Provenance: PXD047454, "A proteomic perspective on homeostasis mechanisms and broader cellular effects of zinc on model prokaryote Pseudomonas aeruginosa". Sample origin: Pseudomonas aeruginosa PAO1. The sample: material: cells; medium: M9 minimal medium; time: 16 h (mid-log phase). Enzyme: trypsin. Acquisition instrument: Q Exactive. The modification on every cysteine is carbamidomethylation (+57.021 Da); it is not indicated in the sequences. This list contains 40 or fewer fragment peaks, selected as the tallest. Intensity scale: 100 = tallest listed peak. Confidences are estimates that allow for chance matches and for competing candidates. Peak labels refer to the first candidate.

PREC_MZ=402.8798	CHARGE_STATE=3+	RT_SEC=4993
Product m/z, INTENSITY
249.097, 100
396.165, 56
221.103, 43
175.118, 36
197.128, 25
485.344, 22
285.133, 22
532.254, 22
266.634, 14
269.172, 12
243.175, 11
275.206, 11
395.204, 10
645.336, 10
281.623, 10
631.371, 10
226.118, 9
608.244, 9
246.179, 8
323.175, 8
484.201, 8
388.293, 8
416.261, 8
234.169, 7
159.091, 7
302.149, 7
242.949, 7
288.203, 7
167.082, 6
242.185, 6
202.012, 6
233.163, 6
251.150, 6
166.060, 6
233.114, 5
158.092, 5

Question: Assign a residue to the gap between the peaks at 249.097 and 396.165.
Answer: A residue mass of 147.068, that of phenylalanine (F), matches the observed gap of 147.068.

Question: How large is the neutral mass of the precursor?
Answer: From (m/z − 1.00728) × 3 we get 1205.618 Da.

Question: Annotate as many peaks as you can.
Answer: y2 at 275.206; y3 at 388.293; y4 at 485.344; y4++ at 243.175; b2 at 249.097; b3 at 396.165; b5 at 608.244; a2 at 221.103; internal LK at 242.185; internal HF at 285.133

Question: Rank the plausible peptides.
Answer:
1) (-17.03)-QHFPDNPLKK	confident